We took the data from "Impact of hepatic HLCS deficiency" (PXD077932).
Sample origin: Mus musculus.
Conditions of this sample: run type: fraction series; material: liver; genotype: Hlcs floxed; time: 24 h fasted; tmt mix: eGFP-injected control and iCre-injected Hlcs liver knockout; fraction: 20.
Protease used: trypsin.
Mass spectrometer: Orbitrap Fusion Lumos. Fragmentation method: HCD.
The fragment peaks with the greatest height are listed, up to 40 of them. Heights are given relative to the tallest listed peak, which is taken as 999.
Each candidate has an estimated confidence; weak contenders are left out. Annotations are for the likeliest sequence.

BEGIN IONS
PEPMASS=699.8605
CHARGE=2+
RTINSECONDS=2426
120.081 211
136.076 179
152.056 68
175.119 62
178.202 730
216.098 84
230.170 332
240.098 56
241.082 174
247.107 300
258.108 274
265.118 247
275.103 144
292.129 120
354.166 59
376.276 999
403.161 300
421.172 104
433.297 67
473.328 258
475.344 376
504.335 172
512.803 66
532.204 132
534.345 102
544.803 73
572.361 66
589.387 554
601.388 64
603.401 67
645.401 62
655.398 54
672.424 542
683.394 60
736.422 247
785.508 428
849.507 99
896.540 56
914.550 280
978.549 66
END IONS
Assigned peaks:
376.276  y1
475.344  y2
589.387  y3
736.422  y4
849.507  y5
978.549  y6
421.172  b3
572.361  y3-NH3
672.424  y4-CH4SO
785.508  y5-CH4SO
914.550  y6-CH4SO
544.803  y7-H2O++
275.103  b2-H2O
403.161  b3-H2O
532.204  b4-H2O
265.118  a2
240.098  int QE-H2O
258.108  int QE
292.129  int YQ
136.076  immonium Y
230.170  intact tag
Suggested sequence: EYQELM[Oxidation]NVK[TMT6plex]
Est. probability: 98%
Also possible: none
Mods: oxidation on M6 and a TMT 6/10/11-plex tag on K9; Monoisotopic mass: 1397.7064 Da; Error: +0.1 ppm; Share of listed intensity explained: 67%; Backbone bonds with an ion: 6 of 8; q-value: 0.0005; Measured neutral mass: 1397.706 Da; Order not shown by the fragments: E1-Q3